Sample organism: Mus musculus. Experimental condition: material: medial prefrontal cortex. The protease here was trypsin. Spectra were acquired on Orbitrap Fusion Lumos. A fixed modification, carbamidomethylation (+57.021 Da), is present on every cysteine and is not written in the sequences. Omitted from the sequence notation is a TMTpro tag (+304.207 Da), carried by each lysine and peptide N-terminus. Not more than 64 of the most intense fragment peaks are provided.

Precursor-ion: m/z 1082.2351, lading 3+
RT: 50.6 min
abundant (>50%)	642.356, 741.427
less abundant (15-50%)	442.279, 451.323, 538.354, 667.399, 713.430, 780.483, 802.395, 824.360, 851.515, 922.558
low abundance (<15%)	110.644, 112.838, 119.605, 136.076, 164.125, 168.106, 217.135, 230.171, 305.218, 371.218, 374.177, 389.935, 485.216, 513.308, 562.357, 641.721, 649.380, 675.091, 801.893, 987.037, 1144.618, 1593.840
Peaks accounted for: b_4 = 741.427, b_3 = 642.356, y_3 = 667.399, y_1 = 451.323, a_4 = 713.430, y_4 = 780.483, y_2 = 538.354, y_5 = 851.515, b_1 = 442.279, y_6 = 922.558, b_2 = 513.308, intact tag = 305.218, b_4^2 = 371.218
Leading candidate: HAEVPPGTCPVDPFEAQWAALESK, 0.90
Mods: only the fixed ones
Elemental formula: C134[13C]14H224N32[15N]4O43S
Backbone bonds with an ion: 10 of 23
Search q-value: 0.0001
From protein: Protein numb homolog (Numb, Q9QZS3)
Position in protein: 605-628
Neutral mass: 3243.683 Da